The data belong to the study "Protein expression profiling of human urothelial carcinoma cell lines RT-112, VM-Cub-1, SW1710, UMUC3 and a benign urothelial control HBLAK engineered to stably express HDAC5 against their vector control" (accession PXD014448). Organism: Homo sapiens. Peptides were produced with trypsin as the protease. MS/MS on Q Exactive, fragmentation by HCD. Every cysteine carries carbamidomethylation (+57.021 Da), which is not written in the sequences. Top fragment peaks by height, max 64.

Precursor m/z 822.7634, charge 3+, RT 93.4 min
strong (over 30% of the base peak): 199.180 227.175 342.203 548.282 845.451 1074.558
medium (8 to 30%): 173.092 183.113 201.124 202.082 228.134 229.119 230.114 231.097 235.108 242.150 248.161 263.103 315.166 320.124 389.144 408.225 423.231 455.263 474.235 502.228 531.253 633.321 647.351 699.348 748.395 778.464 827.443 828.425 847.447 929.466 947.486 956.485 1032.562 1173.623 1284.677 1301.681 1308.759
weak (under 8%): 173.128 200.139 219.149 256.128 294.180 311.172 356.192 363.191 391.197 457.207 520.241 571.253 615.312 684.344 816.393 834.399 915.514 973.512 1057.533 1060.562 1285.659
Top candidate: none found